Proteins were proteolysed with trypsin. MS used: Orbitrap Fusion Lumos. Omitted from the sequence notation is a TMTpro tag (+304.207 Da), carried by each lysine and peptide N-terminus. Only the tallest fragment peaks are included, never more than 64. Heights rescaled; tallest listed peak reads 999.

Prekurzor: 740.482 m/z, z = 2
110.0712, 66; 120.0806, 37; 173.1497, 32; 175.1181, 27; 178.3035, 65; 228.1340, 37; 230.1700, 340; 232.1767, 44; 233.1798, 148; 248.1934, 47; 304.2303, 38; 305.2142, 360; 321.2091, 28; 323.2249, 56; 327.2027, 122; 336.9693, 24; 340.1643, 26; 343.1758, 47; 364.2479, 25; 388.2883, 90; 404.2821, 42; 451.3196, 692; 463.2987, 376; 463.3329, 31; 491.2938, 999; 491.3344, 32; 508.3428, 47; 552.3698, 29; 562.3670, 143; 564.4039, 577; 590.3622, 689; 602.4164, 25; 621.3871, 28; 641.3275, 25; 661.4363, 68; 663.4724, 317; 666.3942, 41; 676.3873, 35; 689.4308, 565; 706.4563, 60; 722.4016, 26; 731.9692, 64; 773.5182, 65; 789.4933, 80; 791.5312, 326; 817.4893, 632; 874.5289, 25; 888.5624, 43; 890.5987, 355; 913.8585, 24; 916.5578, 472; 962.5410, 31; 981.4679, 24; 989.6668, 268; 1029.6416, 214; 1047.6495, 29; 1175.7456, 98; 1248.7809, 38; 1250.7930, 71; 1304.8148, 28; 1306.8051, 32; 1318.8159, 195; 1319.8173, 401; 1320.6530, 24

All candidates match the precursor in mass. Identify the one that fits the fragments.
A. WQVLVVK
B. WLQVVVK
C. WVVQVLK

Candidate C. b and y ions matched in the spectrum: 4 for A, 4 for B and 12 for C.

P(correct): 0.99
Annotation:
451.32: y1
564.40: y2
663.47: y3
791.53: y4
890.60: y5
989.67: y6
491.29: b1
590.36: b2
689.43: b3
817.49: b4
916.56: b5
1029.64: b6
773.52: y4-H2O
463.30: a1
562.37: a2
661.44: a3
789.49: a4
888.56: a5
731.97: p-NH3++
228.13: internal VQ
327.20: internal VVQ
305.21: whole tag